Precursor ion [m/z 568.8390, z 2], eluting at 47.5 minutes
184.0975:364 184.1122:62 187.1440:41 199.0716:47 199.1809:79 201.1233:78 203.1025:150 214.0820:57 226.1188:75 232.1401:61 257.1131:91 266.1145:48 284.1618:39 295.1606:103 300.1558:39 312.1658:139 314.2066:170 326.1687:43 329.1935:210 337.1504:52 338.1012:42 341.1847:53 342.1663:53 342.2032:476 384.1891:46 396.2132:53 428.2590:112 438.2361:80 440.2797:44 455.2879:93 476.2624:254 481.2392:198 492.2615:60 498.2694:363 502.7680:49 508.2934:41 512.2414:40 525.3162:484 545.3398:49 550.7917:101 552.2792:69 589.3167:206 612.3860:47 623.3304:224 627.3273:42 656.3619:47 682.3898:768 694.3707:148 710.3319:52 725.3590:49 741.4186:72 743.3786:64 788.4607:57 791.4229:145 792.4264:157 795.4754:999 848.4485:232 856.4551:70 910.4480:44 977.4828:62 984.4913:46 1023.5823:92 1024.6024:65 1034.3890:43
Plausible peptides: {"IK(succ)IIAPPER": "90%"}
Mods: succinylation on K2 | Chemical formula: C52H89N13O15 | Mass error: +2.9 ppm | Explained intensity: 39% | Cleavages seen: 4 of 8
Fragment assignments: y7 795.4754, y6 682.3898, b2 342.2032, y4 498.2694, y4-NH3 481.2392, a2 314.2066, b3 455.2879, y8 1023.5823, y5-NH3 552.2792, y3-NH3 384.1891

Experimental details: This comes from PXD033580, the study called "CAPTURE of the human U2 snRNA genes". The sample originates from Homo sapiens. Sample conditions: strain: HEK293 stably expressing dCas9BAP and BirA; material: crosslinked chromatin; treatment: DSE guide RNA (G3); time: 24 h after guide transfection; extract: streptavidin pull-down of biotinylated dCas9. Digestion was done with trypsin. Spectra from Q Exactive, fragmentation method HCD.